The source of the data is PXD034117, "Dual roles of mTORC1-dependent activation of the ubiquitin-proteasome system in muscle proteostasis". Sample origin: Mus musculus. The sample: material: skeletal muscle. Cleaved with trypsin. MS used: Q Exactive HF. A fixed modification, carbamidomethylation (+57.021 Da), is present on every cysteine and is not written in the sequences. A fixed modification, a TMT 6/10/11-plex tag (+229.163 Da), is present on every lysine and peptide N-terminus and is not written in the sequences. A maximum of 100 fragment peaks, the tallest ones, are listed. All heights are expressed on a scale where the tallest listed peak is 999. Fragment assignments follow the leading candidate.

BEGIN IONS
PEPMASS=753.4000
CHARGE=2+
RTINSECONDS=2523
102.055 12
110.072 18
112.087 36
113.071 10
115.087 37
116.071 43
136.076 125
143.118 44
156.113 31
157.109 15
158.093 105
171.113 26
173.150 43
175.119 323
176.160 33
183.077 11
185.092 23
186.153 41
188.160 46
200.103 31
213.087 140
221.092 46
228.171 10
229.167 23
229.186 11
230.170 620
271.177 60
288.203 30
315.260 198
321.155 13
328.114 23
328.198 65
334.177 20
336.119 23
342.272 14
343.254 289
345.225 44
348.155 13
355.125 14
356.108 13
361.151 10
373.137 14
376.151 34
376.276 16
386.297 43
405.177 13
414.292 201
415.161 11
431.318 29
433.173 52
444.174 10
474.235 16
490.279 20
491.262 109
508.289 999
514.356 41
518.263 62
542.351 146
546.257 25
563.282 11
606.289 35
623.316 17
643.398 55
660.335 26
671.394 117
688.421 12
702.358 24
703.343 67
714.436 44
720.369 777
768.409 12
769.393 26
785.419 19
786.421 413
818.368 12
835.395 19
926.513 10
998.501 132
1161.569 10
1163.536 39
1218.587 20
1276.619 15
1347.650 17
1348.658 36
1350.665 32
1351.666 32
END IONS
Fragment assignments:
immonium E 102.055
immonium R-NH3 112.087
immonium Y 136.076
internal-GL-CO 143.118
y1-H2O 157.109
y1-NH3 158.093
internal-GL 171.113
y1 175.119
internal-DP-CO 185.092
internal-AQ 200.103
internal-DP 213.087
internal-YG 221.092
intact tag 230.170
y2-NH3 271.177
y2 288.203
a1 315.260
internal-DPD 328.114
y3-NH3 328.198
internal-YGL 334.177
internal-DYG 336.119
b1 343.254
y3 345.225
internal-QED-H2O 355.125
internal-QED 373.137
internal-PDY 376.151
a2 386.297
b2 414.292
internal-PDYG 433.173
internal-AQED 444.174
y4-H2O 490.279
y4-NH3 491.262
y4 508.289
a3 514.356
b3 542.351
internal-PDYGL 546.257
y5-NH3 606.289
y5 623.316
a4 643.398
b4 671.394
y6-H2O 702.358
y6-NH3 703.343
y6 720.369
b5-H2O 768.409
b5-NH3 769.393
b5 786.421
y7-NH3 818.368
y7 835.395
b7 998.501
b8 1161.569
y10 1163.536
b9 1218.587
Peptide candidates:
1. LAQEDPDYGLR | very high, 99%
Modified residues: only the fixed ones | Mass error: +8.6 ppm | Intensity explained: 88% | Cleavages seen: 10 of 10 | Source protein: Catalase (Cat, P24270) | Position in protein: 253-263 | Observed mass: 1504.785 Da | Order taken from the database: none